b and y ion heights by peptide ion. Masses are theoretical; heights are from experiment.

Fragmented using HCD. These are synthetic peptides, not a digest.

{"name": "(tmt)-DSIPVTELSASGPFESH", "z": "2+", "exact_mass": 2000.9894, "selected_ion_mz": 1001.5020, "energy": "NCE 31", "mz": [156.077,243.109,345.197,372.151,432.229,545.313,616.273,642.366,673.294,741.434,760.326,831.363,842.482,918.395,971.525,1031.479,1084.609,1171.641,1242.678,1261.570,1329.710,1386.731,1457.691,1759.895,1846.927], "intensity": [52,41,34,12,28,100,28,4,35,19,26,14,5,17,27,7,24,18,18,8,21,15,29,8,7], "ann": ["y1","y2","b1","y3","b2","b3","y5","b4","y6","b5","y7","y8","b6","y9","b7","y10","b8","b9","b10","y12","b11","b12","y14","b15","b16"]}

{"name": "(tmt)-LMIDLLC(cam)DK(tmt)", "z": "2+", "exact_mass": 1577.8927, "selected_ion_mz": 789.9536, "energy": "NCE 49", "mz": [343.254,376.276,474.295,491.303,587.379,651.333,702.406,764.417,815.490,877.501,992.528], "intensity": [100,56,78,8,11,14,99,6,12,6,4], "ann": ["b1","y1","b2","y2","b3","y3","b4","y4","b5","y5","y6"]}

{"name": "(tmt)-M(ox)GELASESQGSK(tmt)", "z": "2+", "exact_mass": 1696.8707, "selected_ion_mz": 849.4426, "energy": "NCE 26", "mz": [376.276,377.206,434.227,463.308,520.329,563.270,648.388,676.354,735.420,747.391,834.423,864.462,951.494,963.465,1022.532,1050.497,1135.616,1178.556,1235.578,1264.658,1321.680], "intensity": [41,54,9,23,58,55,27,41,100,55,31,31,87,51,75,18,54,28,8,8,64], "ann": ["y1","b1","b2","y2","y3","b3","y4","b4","y5","b5","b6","y6","y7","b7","y8","b8","y9","b9","b10","y10","y11"]}

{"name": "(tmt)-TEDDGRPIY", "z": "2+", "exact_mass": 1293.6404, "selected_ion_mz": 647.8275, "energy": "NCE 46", "mz": [182.081,295.165,331.218,392.218,452.222,460.260,548.319,557.291,575.287,605.341,690.314,720.367,747.336,835.394], "intensity": [6,16,32,27,7,43,3,17,97,79,100,26,41,7], "ann": ["y1","y2","b1","y3","b6++","b2","y4","b8++","b3","y5","b4","y6","b5","y7"]}